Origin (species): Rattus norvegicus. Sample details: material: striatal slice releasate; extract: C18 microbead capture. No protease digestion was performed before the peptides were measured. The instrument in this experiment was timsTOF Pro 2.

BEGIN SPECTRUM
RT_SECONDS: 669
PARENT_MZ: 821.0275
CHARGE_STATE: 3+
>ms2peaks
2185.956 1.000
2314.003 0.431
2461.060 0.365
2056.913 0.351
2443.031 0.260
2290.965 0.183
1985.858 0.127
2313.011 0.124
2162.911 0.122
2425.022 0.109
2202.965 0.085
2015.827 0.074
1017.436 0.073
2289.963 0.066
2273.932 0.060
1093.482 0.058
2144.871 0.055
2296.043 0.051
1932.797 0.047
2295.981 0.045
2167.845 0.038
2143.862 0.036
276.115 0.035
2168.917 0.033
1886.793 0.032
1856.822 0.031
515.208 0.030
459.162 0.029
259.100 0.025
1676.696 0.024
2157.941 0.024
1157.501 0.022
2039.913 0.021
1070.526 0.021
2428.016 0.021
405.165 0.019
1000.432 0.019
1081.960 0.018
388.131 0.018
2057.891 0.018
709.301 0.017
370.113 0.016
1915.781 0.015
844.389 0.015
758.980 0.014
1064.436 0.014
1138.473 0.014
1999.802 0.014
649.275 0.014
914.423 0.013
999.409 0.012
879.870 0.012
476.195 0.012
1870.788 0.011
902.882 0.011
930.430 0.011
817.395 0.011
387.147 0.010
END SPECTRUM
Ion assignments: 276.115: y2; 405.165: y3; 476.195: y4; 1676.696: y13; 902.882: y14(2+); 1932.797: y15; 1017.436: y16(2+); 2162.911: y17; 1081.960: y17(2+); 2290.965: y18; 914.423: b8; 1070.526: b9; 1856.822: b15; 1985.858: b16; 2056.913: b17; 2185.956: b18; 1093.482: b18(2+); 2314.003: b19; 1157.501: b19(2+); 387.147: y3-H2O; 388.131: y3-NH3; 459.162: y4-NH3; 1915.781: y15-NH3; 2015.827: y16-H2O; 2144.871: y17-H2O; 2273.932: y18-NH3; 2039.913: b17-NH3; 2168.917: b18-NH3; 2295.981: b19-H2O; 2157.941: a18; 2461.060: precursor; 2057.891: b17 iso1
Suggested sequence: GLQETQQERENEREEEAEQE [0.99]
Mods: none
Calculated monoisotopic mass: 2460.0637 Da
Precursor mass error: -1.2 ppm
Explained intensity: 76%
Bonds covered: 13 of 19
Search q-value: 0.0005
Protein: Neurosecretory protein VGF (Vgf, P20156)
Protein positions: 353-372
Species: Rattus norvegicus
Observed mass: 2460.061 Da